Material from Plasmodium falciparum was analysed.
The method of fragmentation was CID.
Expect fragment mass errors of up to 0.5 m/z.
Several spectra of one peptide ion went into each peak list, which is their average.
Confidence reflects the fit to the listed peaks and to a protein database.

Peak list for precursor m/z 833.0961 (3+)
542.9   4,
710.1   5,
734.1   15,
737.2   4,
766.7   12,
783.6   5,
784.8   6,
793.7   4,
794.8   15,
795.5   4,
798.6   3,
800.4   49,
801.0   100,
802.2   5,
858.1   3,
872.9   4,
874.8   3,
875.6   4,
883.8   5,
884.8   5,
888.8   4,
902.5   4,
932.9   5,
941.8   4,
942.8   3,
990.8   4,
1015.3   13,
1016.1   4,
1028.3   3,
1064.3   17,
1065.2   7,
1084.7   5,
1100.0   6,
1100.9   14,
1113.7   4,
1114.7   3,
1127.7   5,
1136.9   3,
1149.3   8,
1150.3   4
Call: SIAVFDDKEKIS(ph)PLHLTQFTK
Probability: 99%
Elemental formula: C111H178N27O36P | Intensity explained: 35% | Order not shown by the fragments: S1-I2, F5-D7, K8-S12, P13-K21
Peak annotations: 734.1 -> y19-H3PO4^3, 766.7 -> y19^3, 800.4 -> precursor-H3PO4^3, 875.6 -> y14^2, 888.8 -> b16-H3PO4^2, 1015.3 -> y17-H3PO4^2, 1064.3 -> y17^2, 1084.7 -> y9, 1113.7 -> y18^2, 1149.3 -> y19^2